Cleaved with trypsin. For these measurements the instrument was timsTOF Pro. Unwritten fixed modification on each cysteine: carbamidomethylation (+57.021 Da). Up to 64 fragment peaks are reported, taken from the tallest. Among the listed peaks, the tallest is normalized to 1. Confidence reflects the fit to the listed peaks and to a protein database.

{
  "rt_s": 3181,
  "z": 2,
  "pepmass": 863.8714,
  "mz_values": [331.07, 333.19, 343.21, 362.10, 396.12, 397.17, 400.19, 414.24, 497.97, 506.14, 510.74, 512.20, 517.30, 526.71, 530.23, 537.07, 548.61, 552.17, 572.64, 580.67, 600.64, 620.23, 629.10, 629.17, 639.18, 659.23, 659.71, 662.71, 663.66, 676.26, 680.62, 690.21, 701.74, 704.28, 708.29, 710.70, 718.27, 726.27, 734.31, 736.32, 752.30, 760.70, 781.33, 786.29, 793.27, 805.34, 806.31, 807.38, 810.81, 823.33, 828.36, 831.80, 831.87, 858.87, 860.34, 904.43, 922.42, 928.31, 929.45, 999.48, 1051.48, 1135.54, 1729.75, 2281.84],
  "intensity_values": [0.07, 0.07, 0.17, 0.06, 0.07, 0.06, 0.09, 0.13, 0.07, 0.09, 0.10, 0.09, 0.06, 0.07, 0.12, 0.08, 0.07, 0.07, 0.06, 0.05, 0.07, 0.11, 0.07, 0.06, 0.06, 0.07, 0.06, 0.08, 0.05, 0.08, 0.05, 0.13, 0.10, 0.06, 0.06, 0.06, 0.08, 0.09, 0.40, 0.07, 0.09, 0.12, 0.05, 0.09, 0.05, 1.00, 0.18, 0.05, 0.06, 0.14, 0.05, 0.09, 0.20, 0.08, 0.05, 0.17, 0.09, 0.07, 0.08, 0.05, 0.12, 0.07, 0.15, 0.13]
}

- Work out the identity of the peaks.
  343.21 [y(3) +PAR]; 414.24 [y(4) +A]; 734.31 [y(6) +CC]; 805.34 [y(7) +A]; 904.43 [y(8) +V]; 1051.48 [y(9) +F]; 828.36 [y(14)(2+)]; 400.19 [b(4)]; 676.26 [b(6) +EM[+15.9949]]; 823.33 [b(7) +F]; 922.42 [b(8) +V]; 512.20 [b(5)-NH3]; 659.23 [b(6)-NH3]; 806.31 [b(7)-NH3]; 831.87 [precursor-CH4SO(2+)]

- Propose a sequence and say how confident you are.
  AVDNEM[+15.9949]FVACCAPAR
Match confidence: 99%

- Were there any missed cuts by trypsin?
  None were missed.

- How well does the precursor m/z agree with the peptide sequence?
  Theoretical m/z 863.8709; mass error +0.5 ppm.